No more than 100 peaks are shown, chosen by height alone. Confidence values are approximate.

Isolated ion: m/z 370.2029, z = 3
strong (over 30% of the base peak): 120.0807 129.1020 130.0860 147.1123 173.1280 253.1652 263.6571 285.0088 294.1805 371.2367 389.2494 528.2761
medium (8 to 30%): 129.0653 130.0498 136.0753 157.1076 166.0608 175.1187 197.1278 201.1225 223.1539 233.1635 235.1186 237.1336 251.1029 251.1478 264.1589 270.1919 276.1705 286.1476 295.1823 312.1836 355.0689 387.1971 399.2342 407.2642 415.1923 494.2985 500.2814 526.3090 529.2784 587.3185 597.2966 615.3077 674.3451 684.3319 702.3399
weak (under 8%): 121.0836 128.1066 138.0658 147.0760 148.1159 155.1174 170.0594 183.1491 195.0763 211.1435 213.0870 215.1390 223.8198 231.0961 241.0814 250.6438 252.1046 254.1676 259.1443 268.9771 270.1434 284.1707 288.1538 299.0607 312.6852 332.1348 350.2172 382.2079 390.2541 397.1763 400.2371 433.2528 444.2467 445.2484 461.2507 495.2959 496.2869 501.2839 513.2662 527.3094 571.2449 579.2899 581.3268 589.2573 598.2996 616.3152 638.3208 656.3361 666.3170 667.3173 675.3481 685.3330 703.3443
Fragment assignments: [(120.0807, "F immonium"), (121.0836, "F immonium isotope"), (129.1020, "y1-H2O"), (130.0860, "y1-NH3"), (147.1123, "y1"), (148.1159, "y1 isotope"), (173.1280, "int(SI-CO)"), (201.1225, "int(SI)"), (253.1652, "b2-NH3"), (254.1676, "b2-NH3 isotope"), (270.1434, "int(SSI-H2O)"), (270.1919, "b2"), (276.1705, "y2-H2O"), (286.1476, "int(RE)"), (288.1538, "int(SSI)"), (294.1805, "y2"), (295.1823, "y2 isotope"), (382.2079, "b3-NH3"), (399.2342, "b3"), (400.2371, "b3 isotope"), (407.2642, "y3"), (415.1923, "int(REE)"), (494.2985, "y4"), (500.2814, "a4"), (501.2839, "a4 isotope"), (528.2761, "b4"), (529.2784, "b4 isotope"), (581.3268, "y5"), (597.2966, "b5-H2O"), (598.2996, "b5-H2O isotope"), (615.3077, "b5"), (616.3152, "b5 isotope"), (674.3451, "a6"), (675.3481, "a6 isotope"), (684.3319, "b6-H2O"), (685.3330, "b6-H2O isotope"), (702.3399, "b6"), (703.3443, "b6 isotope")]
Peptide call: LREESSIFK (0.99)
Chemical formula: C49H81N13O16
Calculated monoisotopic mass: 1107.5924 Da
Explained intensity: 58%
Bonds covered: 7 of 8
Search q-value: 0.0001
Source protein: Centrosomal protein of 55 kDa (Cep55, Q8BT07)
Protein's organism: Mus musculus
Precursor neutral mass: 1107.587 Da
Residues the ladder does not order: L1-R2

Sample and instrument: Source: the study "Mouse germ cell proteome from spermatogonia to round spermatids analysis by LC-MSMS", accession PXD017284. Taxon: Mus musculus. Sample details: material: male germ cells; fraction: fraction 2. The proteins had been digested by trypsin. Mass spectrometer Q Exactive HF, fragmentation HCD.